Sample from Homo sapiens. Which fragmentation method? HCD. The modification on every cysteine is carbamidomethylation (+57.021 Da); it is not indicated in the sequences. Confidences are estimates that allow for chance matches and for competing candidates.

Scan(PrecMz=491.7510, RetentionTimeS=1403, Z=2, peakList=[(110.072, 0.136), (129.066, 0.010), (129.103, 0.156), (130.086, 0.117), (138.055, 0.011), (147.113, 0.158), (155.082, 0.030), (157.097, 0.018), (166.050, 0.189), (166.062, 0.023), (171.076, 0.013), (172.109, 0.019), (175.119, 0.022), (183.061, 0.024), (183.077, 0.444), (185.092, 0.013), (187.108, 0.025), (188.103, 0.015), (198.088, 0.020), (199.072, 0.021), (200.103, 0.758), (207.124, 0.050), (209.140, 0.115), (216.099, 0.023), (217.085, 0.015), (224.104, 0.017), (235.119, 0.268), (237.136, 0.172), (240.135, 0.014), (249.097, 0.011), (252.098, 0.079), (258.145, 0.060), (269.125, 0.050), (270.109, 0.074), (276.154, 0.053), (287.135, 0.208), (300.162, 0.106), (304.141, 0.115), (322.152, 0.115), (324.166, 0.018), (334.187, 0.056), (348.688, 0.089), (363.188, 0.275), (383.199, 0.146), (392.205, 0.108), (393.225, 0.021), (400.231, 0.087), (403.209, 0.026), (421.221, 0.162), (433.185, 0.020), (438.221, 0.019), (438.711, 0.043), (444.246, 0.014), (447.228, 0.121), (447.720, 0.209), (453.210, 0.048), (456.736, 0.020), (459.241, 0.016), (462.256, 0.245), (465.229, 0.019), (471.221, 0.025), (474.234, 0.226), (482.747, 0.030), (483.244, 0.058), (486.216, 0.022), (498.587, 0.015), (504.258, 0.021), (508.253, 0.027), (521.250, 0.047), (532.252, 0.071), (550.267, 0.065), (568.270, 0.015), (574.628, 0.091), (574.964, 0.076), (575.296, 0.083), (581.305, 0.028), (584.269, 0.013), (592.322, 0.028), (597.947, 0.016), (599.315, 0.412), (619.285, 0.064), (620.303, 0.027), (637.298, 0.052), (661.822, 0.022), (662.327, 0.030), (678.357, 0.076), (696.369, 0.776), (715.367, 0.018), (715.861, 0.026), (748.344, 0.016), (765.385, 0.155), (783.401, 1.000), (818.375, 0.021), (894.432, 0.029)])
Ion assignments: 783.401 (y7) | 696.369 (y6) | 200.103 (b2) | 183.077 (b2-NH3) | 599.315 (y5) | 363.188 (y3) | 235.119 (int(PH)) | 462.256 (y4) | 447.720 (y8-NH3++) | 287.135 (b3) | 237.136 (int(HV)) | 421.221 (int(SPHV)) | 147.113 (y1) | 129.103 (y1-H2O) | 765.385 (y7-H2O) | 383.199 (y7-H2O++) | 110.072 (immonium H) | 447.228 (y8-H2O++) | 130.086 (y1-NH3) | 322.152 (int(SPH)) | 209.140 (int(HV-CO)) | 304.141 (int(SPH-H2O)) | 392.205 (y7++) | 300.162 (y5++) | 348.688 (y6++) | 678.357 (y6-H2O) | 270.109 (b3-NH3) | 550.267 (int(PHVSE)) | 258.145 (y2-H2O) | 334.187 (int(PHV)) | 276.154 (y2) | 269.125 (b3-H2O) | 207.124 (int(PH-CO)) | 453.210 (int(HVSE)) | 521.250 (b5) | 482.747 (prec-H2O++) | 894.432 (y8-NH3) | 581.305 (y5-H2O) | 187.108 (int(VS)) | 216.099 (int(QS)) | 199.072 (int(SE-H2O)) | 818.375 (b8-H2O) | 198.088 (int(QS-H2O)) | 172.109 (a2) | 157.097 (int(SP-CO)) | 324.166 (int(HVS)) | 188.103 (int(QS-CO)) | 217.085 (int(SE)) | 444.246 (y4-H2O) | 185.092 (int(SP))
First choice: AQSPHVSEK
ID confidence: 99%
Molecular formula: C41H67N13O15
Precursor mass error: -0.5 ppm
Bonds covered: 7 of 8